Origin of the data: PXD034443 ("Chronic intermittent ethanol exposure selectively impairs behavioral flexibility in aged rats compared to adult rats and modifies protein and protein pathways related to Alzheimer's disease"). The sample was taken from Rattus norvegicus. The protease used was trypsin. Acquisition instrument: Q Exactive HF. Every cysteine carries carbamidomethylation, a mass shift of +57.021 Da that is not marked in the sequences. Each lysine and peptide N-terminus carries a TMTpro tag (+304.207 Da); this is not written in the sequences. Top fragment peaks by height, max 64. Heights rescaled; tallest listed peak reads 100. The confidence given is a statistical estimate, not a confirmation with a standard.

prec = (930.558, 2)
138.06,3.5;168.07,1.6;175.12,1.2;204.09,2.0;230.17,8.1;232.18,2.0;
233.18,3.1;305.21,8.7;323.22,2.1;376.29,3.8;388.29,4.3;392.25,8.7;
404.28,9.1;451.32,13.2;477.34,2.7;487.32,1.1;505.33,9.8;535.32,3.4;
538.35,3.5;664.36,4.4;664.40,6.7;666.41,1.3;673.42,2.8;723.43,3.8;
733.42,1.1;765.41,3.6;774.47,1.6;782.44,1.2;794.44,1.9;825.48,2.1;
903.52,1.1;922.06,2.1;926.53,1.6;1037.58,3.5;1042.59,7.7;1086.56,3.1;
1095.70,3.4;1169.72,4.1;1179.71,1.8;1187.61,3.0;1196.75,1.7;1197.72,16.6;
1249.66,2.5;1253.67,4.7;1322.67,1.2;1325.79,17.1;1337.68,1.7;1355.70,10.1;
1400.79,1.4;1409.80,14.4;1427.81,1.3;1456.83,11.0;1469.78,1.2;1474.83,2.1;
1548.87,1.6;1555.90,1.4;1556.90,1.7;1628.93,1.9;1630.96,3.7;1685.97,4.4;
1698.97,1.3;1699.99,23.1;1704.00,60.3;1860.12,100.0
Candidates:
1) VMETKPDK, 99%
Mods: only the fixed ones
Formula: C64[13C]21H145N13[15N]6O23S
Calculated monoisotopic mass: 1859.1008 Da
Bonds covered: 6 of 7
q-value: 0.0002
Protein match: Ubiquitin recognition factor in ER-associated degradation protein 1 (Ufd1, Q9ES53)
Taxon: Rattus norvegicus
Precursor neutral mass: 1859.101 Da
Order taken from the database: P6-D7
Peak annotations: 451.32 y1, 1095.70 y4, 1196.75 y5, 1325.79 y6, 1456.83 y7, 404.28 b1, 535.32 b2, 664.36 b3, 765.41 b4, 1197.72 b5, 1409.80 b7, 1179.71 b5-H2O, 376.29 a1, 1169.72 a5, 1860.12 prec, 794.44 internal METK, 305.21 whole tag